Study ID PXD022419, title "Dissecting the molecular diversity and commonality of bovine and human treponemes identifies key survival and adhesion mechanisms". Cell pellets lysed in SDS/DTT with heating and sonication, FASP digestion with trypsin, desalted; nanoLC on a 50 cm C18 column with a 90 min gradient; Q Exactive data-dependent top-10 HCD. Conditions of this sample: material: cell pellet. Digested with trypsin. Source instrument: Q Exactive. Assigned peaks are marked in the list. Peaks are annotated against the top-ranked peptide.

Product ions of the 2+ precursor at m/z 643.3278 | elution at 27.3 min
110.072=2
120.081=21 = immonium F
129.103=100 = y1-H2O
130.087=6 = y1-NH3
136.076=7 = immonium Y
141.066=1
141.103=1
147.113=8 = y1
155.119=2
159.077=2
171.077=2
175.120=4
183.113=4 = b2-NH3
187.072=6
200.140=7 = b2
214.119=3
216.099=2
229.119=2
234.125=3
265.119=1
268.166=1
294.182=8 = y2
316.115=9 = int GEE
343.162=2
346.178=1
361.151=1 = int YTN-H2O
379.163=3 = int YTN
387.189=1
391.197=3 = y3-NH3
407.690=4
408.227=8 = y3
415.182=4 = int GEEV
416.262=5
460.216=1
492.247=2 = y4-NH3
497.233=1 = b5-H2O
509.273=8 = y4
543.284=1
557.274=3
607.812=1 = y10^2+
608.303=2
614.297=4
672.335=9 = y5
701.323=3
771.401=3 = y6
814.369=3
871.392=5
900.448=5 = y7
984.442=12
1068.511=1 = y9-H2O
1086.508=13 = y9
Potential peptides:
#1 AKGEEVYTNFK (99%)
Molecular formula: C58H88N14O19; Backbone bonds with an ion: 9 of 10; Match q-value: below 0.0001; Source protein: (R)-2-hydroxyglutaryl-CoA dehydratase subunit alpha (HMPREF9195_01436, A0AA87TGD5); Location: 418-428; Stretches of unproven order: G3-E4